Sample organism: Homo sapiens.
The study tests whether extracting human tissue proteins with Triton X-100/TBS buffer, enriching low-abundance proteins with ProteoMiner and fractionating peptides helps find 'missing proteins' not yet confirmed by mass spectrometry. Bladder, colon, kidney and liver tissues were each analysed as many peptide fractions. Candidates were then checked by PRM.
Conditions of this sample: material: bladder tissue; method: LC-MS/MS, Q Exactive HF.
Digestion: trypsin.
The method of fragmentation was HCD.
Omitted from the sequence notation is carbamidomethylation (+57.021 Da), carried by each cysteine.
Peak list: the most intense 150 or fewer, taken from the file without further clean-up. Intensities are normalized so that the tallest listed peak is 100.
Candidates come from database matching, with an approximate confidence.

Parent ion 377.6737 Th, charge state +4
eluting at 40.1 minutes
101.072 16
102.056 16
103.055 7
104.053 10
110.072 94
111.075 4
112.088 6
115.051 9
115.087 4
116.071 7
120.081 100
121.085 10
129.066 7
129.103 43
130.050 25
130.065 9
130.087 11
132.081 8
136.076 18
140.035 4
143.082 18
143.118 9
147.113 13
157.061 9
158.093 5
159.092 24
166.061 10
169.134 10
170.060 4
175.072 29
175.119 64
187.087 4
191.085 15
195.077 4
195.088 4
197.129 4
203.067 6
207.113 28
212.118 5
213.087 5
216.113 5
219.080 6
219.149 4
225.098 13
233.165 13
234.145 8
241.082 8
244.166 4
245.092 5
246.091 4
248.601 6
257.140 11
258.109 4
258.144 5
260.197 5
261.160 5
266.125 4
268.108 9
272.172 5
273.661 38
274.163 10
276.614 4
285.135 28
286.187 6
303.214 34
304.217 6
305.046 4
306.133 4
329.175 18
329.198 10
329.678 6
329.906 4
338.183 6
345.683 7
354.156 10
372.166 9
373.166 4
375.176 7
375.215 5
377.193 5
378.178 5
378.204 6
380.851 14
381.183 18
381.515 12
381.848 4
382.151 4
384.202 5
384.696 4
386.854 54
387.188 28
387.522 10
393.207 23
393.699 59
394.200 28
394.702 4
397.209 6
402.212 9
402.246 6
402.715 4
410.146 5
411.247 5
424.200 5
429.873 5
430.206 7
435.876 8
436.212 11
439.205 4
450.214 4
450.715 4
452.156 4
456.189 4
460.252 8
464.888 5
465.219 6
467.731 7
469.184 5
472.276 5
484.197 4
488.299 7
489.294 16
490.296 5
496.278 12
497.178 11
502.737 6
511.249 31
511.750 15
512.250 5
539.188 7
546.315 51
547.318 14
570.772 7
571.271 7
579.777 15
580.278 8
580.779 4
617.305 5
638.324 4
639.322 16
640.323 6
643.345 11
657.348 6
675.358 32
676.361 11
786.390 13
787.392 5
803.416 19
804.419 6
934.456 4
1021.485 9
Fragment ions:
175.119 → y1
303.214 → y2
489.294 → y3
546.315 → y4
273.661 → y4++
675.358 → y5
338.183 → y5++
803.416 → y6
402.212 → y6++
934.456 → y7
467.731 → y7++
1021.485 → y8
511.249 → y8++
579.777 → y9++
386.854 → y9+++
435.876 → y10+++
464.888 → y11+++
203.067 → b2
158.093 → y1-NH3
286.187 → y2-NH3
657.348 → y5-H2O
329.175 → y5-H2O++
786.390 → y6-NH3
393.207 → y6-H2O++
393.699 → y6-NH3++
502.737 → y8-NH3++
570.772 → y9-H2O++
469.184 → b4-H2O
175.072 → a2
191.085 → int. SM-CO
219.080 → int. SM
225.098 → int. HS
257.140 → int. FH-CO
258.109 → int. QE
285.135 → int. FH
354.156 → int. SFH-H2O
372.166 → int. SFH
484.197 → int. HSMQ
101.072 → Imm-Q
102.056 → Imm-E
104.053 → Imm-M
110.072 → Imm-H
112.088 → Imm-R-NH3
120.081 → Imm-F
159.092 → Imm-W
111.075 → Imm-H iso1
121.085 → Imm-F iso1
258.144 → int. FH-CO iso1
274.163 → y4++ iso1
304.217 → y2 iso1
329.678 → y5-H2O++ iso1
373.166 → int. SFH iso1
387.188 → y9+++ iso1
387.522 → y9+++ iso2
394.200 → y6-NH3++ iso1
394.702 → y6-NH3++ iso2
402.715 → y6++ iso1
436.212 → y10+++ iso1
465.219 → y11+++ iso1
490.296 → y3 iso1
511.750 → y8++ iso1
512.250 → y8++ iso2
547.318 → y4 iso1
571.271 → y9-H2O++ iso1
580.278 → y9++ iso1
580.779 → y9++ iso2
676.361 → y5 iso1
787.392 → y6-NH3 iso1
804.419 → y6 iso1
Rank 1: DSFHSMQEGWKR (confidence 0.99)
PTMs: none; Chemical formula: C65H94N20O20S; Calculated mass: 1506.6674 Da; Mass error: -1.1 ppm; Cleavages seen: 11 of 11; Order not shown by the fragments: none